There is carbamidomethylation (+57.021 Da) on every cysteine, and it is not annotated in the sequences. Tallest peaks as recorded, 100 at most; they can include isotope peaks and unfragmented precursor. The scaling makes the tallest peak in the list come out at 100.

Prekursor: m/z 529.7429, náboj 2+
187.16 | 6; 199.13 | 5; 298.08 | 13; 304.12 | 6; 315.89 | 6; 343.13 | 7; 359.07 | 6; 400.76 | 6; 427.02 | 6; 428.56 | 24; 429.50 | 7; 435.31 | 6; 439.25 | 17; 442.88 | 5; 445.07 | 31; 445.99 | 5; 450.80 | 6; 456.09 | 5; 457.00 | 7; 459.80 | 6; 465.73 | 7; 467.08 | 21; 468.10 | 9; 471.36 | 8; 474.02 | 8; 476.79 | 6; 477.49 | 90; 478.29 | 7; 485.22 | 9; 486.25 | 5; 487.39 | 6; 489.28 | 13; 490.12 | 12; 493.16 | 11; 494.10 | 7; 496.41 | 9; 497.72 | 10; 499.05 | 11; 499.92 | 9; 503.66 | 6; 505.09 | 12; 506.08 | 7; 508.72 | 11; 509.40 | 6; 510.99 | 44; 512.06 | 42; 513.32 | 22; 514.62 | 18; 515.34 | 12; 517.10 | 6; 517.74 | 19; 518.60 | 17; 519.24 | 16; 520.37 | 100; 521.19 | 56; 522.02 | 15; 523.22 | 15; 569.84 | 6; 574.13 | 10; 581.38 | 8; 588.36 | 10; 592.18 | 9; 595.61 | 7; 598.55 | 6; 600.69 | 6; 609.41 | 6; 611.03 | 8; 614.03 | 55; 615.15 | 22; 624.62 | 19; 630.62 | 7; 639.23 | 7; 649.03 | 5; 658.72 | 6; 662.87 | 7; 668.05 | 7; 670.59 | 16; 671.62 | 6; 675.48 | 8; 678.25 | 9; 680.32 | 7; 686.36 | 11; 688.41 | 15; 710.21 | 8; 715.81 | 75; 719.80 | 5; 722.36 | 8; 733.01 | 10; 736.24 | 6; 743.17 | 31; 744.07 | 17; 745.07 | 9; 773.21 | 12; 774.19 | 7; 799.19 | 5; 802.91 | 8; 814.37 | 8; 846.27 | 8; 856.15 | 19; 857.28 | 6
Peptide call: DSLEFYER (confidence 0.98)
Monoisotopic mass: 1057.4716 Da; Mass error: -0.4 ppm; Protein: Flavin-containing monooxygenase (KP509_34G032600, A0A8T2QIM5); Stretches of unproven order: D1-S2, E7-R8
Peak assignments: 298.08 = b_3-H2O, 304.12 = y_2, 427.02 = b_4-H2O, 428.56 = y_6²⁺, 445.07 = b_4, 445.99 = b_4 M+1, 467.08 = y_3, 468.10 = y_3 M+1, 520.37 = precursor-H2O²⁺, 574.13 = b_5-H2O, 592.18 = b_5, 614.03 = y_4, 615.15 = y_4 M+1, 743.17 = y_5, 744.07 = y_5 M+1, 856.15 = y_6 or a_7

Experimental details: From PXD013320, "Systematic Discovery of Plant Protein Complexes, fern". The specimen is from Ceratopteris richardii. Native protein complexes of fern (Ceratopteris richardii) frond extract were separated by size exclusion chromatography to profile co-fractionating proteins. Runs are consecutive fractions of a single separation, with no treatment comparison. Sample conditions: run type: fraction series; material: frond extract; extract: native extract, size exclusion chromatography. Proteins were proteolysed with trypsin. The experiment used Orbitrap Fusion as its mass spectrometer. Expect fragment mass errors of up to 0.5 m/z.